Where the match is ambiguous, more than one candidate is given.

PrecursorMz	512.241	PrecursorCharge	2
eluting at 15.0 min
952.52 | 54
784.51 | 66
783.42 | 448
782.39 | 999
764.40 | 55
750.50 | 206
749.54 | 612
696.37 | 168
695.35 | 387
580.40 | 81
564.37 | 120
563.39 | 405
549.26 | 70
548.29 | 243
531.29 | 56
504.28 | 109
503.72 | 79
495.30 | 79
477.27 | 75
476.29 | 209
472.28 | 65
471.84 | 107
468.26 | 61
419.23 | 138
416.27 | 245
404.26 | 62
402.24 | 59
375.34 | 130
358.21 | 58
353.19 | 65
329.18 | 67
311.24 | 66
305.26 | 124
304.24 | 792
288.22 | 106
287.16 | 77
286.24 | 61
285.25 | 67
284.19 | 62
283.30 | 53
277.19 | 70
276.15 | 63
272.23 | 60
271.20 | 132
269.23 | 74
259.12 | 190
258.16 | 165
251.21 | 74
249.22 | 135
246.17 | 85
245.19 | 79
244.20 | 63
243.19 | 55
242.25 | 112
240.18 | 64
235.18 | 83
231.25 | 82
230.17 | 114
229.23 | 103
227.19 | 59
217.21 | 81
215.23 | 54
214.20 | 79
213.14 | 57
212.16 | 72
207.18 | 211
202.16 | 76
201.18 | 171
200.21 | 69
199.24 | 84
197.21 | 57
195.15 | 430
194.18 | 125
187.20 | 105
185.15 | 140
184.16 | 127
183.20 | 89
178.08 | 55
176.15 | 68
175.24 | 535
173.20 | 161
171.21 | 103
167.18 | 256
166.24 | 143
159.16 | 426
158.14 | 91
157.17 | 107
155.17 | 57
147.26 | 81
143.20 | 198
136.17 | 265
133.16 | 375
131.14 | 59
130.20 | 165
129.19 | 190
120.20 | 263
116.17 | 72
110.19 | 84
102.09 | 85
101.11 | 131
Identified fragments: a(2) = 101.11, immonium F = 120.20, b(2) = 129.19, y(1)-H2O = 157.17, y(1) = 175.24, a(3) = 214.20, b(3) = 242.25, y(2)-NH3 = 287.16, y(2) = 304.24, b(4)-H2O = 311.24, b(4) = 329.18, y(3)-NH3 = 402.24, y(3) = 419.23, b(5) = 476.29, b(5)+i = 477.27, y(4)-NH3 = 531.29, y(4) = 548.29, y(4)+i = 549.26, y(5) = 695.35, y(5)+i = 696.37, y(6)-H2O = 764.40, y(6) = 782.39, y(6)+i = 783.42, y(8) = 952.52
Best hit: AGISFEDER
Posterior probability: 0.99
Molecular formula: C43H66N12O17
Calculated monoisotopic mass: 1022.4669 Da
Intensity explained: 36%
Bonds covered: 8 of 8
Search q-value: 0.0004
Source protein: glutathione transferase (LOC552283, A0A7M7L0F8)
Protein positions: 253-261
Protein's organism: Apis mellifera
Peptide ends: one end was not made by the enzyme
Order taken from the database: none

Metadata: The analysed material came from Apis mellifera. Digestion of the proteins employed trypsin. For these measurements the instrument was Orbitrap Exploris 240 and fragmentation was done by HCD. The fragment scans are low resolution (about ±0.5 m/z).